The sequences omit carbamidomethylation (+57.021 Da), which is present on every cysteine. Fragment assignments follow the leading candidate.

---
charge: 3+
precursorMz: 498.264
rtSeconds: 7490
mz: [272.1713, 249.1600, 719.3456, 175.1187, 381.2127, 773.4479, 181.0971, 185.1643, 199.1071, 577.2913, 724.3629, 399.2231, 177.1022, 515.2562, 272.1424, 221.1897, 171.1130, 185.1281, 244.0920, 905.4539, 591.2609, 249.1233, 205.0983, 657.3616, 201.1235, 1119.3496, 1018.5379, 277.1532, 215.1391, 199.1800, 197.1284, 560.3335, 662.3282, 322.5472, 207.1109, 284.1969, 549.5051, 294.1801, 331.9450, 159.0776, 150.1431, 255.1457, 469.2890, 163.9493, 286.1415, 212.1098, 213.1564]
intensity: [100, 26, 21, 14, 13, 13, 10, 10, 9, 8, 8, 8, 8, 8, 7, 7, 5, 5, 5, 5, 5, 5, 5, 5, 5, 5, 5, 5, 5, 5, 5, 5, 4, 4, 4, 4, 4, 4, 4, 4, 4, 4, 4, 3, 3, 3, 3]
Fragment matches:
175.12,y1 +R
272.17,y2 +P
515.26,y4 +QD
662.33,y5 +F
719.35,y6 +G
905.45,y8 +SV
1018.54,y9 +L
277.15,b2 +YL
255.15,y2-NH3
249.12,y4-H2O^2+
657.36,b6-H2O
249.16,a2
171.11,int. PT-CO
177.10,int. GF-CO
181.10,int. PT-H2O
197.13,int. TL-H2O
199.11,int. PT
201.12,int. LS
205.10,int. GF
215.14,int. TL
244.09,int. QD
399.22,int. PTLS
Putative peptide: YLPTLSVGFQDPR, 99%
Chemical formula: C69H105N17O20 | Calculated monoisotopic mass: 1491.7722 Da | Protein match: Polyamine aminopropyltransferase 1 (speE1, O66473) | Protein positions: 120-132 | Species: Aquifex aeolicus | Precursor neutral mass: 1491.770 Da

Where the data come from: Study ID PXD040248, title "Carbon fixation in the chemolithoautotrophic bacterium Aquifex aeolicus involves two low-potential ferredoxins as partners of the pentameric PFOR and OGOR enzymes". The specimen is from Aquifex aeolicus. The sample: strain: VF5; material: cells; medium: SME mineral medium with thiosulfate under H2/CO2; time: late exponential phase; extract: total protein extract (5% SDS), S-Trap digestion. Protein cleavage by trypsin. Mass spectrometer Q Exactive, fragmentation HCD.